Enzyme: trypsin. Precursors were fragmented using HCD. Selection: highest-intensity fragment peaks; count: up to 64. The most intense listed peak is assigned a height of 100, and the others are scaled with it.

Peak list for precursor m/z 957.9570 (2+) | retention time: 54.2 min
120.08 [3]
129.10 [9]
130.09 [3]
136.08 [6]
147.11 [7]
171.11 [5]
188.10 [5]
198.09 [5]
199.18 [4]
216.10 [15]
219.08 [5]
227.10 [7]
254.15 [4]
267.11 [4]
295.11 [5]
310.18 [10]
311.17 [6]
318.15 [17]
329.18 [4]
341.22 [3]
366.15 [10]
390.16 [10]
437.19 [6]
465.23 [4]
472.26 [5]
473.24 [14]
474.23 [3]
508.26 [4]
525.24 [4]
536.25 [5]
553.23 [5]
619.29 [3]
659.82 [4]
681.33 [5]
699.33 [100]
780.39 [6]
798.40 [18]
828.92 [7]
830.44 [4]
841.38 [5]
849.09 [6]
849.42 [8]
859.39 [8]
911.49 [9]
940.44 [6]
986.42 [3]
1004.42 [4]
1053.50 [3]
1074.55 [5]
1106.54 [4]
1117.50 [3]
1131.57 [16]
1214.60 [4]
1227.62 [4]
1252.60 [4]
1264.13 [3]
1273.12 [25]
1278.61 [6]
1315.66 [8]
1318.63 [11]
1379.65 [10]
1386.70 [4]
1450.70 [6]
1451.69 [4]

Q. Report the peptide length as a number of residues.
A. It has 16 residues.

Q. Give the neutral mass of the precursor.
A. Subtract 1.00728 from the m/z and multiply the result by 2: 1913.899 Da.

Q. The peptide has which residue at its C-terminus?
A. Residue: lysine (K).

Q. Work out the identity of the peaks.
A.
- y5, 699.33
- y6, 798.40
- b3, 318.15
- y9, 1131.57
- y3, 473.24
- int. PEY, 390.16
- int. AM(ox)F, 366.15
- y2, 310.18
- y11, 1379.65
- y7, 911.49
- y1-H2O, 129.10
- y11-CH4SO, 1315.66
- y1, 147.11
- int. PE, 227.10
- y6-H2O, 780.39
- immonium Y, 136.08
- y10, 1278.61
- int. AM(ox)FA, 437.19
- int. M(ox)F, 295.11
- int. PEYY, 553.23
- b2, 171.11
- y8, 1074.55
- b5-CH4SO, 472.26
- b5, 536.25
- int. AM(ox), 219.08
- y5-H2O, 681.33
- y10-CH4SO, 1214.60
- b9, 1004.42
- int. M(ox)F-CO, 267.11
- b3-CH4SO, 254.15
- a5, 508.26
- y12-CH4SO, 1386.70
- y1-NH3, 130.09
- b6-H2O, 619.29
- immonium F, 120.08
- b10-CH4SO, 1053.50
- b10, 1117.50

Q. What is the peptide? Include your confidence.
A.
- VAM(ox)FATM(ox)GYIVPEYYK, probability 0.99

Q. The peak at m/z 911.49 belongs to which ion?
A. The ion y7 accounts for m/z 911.49: the last 7 residues (IVPEYYK), charge 1+.